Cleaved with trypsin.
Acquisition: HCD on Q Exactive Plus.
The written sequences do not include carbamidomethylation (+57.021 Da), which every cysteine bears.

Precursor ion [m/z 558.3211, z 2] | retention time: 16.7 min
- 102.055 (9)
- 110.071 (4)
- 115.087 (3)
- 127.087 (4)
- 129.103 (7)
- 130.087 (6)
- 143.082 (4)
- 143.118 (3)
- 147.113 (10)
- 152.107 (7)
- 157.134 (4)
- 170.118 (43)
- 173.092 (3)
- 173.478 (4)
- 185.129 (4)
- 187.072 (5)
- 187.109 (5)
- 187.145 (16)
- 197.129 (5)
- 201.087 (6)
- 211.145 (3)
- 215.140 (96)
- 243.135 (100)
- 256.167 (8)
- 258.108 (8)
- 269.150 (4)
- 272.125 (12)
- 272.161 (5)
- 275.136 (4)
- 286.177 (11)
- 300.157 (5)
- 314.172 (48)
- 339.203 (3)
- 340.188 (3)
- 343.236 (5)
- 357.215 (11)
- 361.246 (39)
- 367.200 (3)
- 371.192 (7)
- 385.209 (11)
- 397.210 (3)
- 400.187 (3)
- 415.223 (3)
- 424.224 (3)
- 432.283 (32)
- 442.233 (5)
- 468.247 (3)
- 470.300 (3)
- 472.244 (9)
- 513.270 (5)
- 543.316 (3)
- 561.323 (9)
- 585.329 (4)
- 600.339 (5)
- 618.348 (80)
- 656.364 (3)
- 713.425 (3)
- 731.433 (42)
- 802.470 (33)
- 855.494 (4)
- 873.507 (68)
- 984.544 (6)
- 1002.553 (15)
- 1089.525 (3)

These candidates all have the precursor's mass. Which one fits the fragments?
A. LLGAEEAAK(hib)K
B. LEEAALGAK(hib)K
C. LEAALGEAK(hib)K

Answer C: LEAALGEAK(hib)K. Match counts for b and y ions: 4 for A, 6 for B and 12 for C.

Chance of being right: 90%
Labelled peaks: 147.113 (y1 +K) | 361.246 (y2 +K(hib)) | 432.283 (y3 +A) | 561.323 (y4 +E) | 618.348 (y5 +G) | 731.433 (y6 +L) | 802.470 (y7 +A) | 873.507 (y8 +A) | 1002.553 (y9 +E) | 243.135 (b2 +LE) | 314.172 (b3 +A) | 385.209 (b4 +A) | 129.103 (y1-H2O) | 130.087 (y1-NH3) | 343.236 (y2-H2O) | 543.316 (y4-H2O) | 600.339 (y5-H2O) | 713.425 (y6-H2O) | 357.215 (y6-H2O²⁺) | 855.494 (y8-H2O) | 984.544 (y9-H2O) | 367.200 (b4-H2O) | 215.140 (a2) | 286.177 (a3) | 115.087 (int. AA-CO) | 143.082 (int. AA) | 157.134 (int. AL-CO) | 173.092 (int. EA-CO) | 185.129 (int. AL) | 187.072 (int. GE) | 201.087 (int. EA) | 256.167 (int. AAL) | 258.108 (int. GEA) | 272.125 (int. EAA) | 300.157 (int. LGE) | 371.192 (int. ALGE) | 397.210 (int. EAK(hib)-H2O) | 415.223 (int. EAK(hib)) | 472.244 (int. GEAK(hib)) | 102.055 (immonium E)